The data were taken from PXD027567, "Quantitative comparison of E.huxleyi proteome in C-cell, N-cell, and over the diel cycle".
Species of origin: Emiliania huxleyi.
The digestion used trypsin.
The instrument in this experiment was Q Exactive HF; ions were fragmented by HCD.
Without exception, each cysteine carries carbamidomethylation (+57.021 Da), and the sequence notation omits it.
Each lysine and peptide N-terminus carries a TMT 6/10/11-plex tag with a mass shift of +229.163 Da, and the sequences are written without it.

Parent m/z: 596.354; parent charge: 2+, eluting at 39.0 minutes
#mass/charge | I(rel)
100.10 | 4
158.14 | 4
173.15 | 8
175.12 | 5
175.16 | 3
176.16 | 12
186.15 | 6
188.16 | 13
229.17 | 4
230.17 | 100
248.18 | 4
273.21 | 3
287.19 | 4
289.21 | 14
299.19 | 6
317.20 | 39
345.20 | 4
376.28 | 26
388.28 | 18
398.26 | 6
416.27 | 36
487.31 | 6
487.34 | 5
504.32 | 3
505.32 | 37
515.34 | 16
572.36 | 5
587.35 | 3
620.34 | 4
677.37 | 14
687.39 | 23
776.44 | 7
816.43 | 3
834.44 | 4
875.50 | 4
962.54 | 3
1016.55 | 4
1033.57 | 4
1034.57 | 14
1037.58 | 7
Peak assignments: 376.28 -> y1 | 505.32 -> y2 | 620.34 -> y3 | 677.37 -> y4 | 776.44 -> y5 | 875.50 -> y6 | 317.20 -> b1 | 416.27 -> b2 | 515.34 -> b3 | 572.36 -> b4 | 687.39 -> b5 | 816.43 -> b6 | 487.31 -> y2-H2O | 398.26 -> b2-H2O | 289.21 -> a1 | 388.28 -> a2 | 487.34 -> a3 | 587.35 -> parent-H2O++ | 230.17 -> whole tag
Proposed peptides:
1) SVVGDEK (99%)
Mods: only the fixed ones | Calculated mass: 1190.6912 Da | Cleavages seen: 6 of 6 | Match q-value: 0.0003